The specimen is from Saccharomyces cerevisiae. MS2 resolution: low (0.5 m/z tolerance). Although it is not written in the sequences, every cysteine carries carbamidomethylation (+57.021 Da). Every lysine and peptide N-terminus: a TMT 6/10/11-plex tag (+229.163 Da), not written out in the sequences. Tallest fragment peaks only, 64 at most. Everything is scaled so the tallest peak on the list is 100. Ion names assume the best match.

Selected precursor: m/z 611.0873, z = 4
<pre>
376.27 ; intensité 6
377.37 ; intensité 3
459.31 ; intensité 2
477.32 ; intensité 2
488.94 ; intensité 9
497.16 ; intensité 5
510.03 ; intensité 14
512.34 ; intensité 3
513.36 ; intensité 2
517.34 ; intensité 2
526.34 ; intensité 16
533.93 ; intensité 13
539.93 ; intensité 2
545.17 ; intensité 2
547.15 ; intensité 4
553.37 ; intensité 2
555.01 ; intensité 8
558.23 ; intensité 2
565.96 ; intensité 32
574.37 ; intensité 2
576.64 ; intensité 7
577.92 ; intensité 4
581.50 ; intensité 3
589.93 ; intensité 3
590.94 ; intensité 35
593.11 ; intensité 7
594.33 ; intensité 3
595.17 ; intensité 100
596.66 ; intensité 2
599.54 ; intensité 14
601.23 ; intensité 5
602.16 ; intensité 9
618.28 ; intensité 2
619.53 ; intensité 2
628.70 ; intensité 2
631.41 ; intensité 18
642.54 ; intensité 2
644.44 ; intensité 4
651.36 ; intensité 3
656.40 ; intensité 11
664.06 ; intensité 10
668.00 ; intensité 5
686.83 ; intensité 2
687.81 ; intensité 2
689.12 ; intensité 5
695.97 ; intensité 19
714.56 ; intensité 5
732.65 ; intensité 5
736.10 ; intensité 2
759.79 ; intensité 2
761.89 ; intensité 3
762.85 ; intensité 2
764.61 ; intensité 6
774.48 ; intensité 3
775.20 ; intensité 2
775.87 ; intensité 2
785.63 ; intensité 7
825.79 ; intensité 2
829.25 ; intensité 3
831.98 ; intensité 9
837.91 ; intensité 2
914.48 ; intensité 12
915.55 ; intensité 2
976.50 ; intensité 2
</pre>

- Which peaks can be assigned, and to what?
  - y1 +K, 376.27
- y6++, 488.94
- y8++ +PG, 565.96
- y9++ +M, 631.41
- y11++ +HE, 764.61
- y11+++, 510.03
- b3 +EIE, 601.23
- b4 +L, 714.56
- b6 +AE, 914.48
- b7++ +H, 526.34
- b8++ +E, 590.94
- b9++ +M, 656.40
- y10++ or b10-H2O++, 695.97
- b6 isotope, 915.55

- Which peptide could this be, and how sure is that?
  * EIELAEHEMPGLM[+15.9949]AIRK: high

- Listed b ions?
  b3, b4, b6, b7, b8 and b9.

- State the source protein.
  Adenosylhomocysteinase (SAH1, P39954), residues 22 to 38.

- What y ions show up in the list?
  y1, y6, y8, y9 and y11.

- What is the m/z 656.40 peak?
  That peak, m/z 656.40, is b9++: the first 9 residues (EIELAEHEM), charge 2+.